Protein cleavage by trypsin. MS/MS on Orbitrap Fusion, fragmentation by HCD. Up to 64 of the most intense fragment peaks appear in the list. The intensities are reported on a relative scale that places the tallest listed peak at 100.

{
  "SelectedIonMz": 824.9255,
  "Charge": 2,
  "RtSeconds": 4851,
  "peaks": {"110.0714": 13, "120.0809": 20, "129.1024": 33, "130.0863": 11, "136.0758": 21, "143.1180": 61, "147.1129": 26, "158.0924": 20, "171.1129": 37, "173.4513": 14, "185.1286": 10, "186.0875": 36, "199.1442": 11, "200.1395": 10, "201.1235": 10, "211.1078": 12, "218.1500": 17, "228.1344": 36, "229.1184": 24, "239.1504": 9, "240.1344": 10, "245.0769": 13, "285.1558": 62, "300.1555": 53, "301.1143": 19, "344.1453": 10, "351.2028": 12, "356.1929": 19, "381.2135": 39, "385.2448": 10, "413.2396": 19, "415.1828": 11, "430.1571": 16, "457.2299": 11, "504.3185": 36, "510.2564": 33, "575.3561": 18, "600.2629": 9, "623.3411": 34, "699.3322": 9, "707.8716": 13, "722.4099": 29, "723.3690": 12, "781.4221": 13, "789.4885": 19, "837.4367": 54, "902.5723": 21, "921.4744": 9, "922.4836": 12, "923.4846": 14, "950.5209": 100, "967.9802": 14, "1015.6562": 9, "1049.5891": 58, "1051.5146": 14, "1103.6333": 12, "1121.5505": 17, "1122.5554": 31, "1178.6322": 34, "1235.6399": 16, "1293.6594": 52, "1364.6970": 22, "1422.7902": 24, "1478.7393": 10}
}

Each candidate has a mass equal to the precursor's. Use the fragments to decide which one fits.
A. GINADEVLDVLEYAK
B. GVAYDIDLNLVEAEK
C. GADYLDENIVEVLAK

A (GINADEVLDVLEYAK).

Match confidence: 0.99
Ion assignments: [(129.1024, "y1-H2O"), (130.0863, "y1-NH3"), (136.0758, "immonium Y"), (143.1180, "a2"), (147.1129, "y1"), (158.0924, "NA-CO internal"), (171.1129, "b2"), (186.0875, "NA internal"), (200.1395, "y2-H2O"), (201.1235, "y2-NH3"), (211.1078, "EV-H2O internal"), (218.1500, "y2"), (228.1344, "IN internal"), (229.1184, "EV internal"), (245.0769, "DE internal"), (285.1558, "b3"), (301.1143, "NAD internal"), (344.1453, "DEV internal"), (356.1929, "b4"), (381.2135, "y3"), (415.1828, "ADEV internal"), (430.1571, "NADE internal"), (457.2299, "DEVL internal"), (510.2564, "y4"), (600.2629, "b6"), (623.3411, "y5"), (699.3322, "b7"), (722.4099, "y6"), (837.4367, "y7"), (950.5209, "y8"), (1049.5891, "y9"), (1178.6322, "y10"), (1293.6594, "y11"), (1364.6970, "y12"), (1478.7393, "y13")]